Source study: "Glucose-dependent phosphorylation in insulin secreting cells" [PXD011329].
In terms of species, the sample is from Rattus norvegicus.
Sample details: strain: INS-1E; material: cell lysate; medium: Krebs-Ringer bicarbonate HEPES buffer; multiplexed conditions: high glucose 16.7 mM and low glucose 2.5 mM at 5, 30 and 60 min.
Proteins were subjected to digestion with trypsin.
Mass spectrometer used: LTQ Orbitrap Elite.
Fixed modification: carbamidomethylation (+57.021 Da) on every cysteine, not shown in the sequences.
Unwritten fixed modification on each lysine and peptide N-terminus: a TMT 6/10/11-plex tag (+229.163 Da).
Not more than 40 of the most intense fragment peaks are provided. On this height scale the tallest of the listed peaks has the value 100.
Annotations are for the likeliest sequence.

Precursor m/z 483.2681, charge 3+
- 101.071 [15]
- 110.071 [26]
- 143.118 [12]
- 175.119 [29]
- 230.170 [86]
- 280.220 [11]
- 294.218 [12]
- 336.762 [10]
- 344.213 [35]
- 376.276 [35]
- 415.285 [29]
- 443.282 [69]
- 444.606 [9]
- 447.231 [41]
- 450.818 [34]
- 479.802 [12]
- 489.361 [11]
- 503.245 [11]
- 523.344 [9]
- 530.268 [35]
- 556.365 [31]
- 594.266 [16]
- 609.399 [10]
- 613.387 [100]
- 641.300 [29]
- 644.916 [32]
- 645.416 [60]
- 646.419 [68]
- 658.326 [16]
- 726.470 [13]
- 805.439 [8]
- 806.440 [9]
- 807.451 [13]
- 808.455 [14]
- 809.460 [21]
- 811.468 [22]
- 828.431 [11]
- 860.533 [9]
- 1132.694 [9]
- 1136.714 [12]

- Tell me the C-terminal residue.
  R, that is, arginine.

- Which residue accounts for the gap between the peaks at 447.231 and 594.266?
  For a gap of 147.035, the match is methionine (M) with oxidation, with residue mass 147.035.

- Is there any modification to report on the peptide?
  Yes. Modification(s): oxidation on M7.

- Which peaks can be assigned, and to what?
  imm Q 101.071 | y1 175.119 | cleaved tag 230.170 | b1 344.213 | a2 415.285 | b2 443.282 | y4 447.231 | y5-CH4SO 530.268 | b3 556.365 | y5 594.266 | b4 613.387 | y6-CH4SO 658.326 | b5 726.470 | y8-CH4SO 828.431

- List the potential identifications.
  #1 NVIGLQM(ox)GTNR, probability 99%

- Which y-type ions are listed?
  y1, y4 and y5.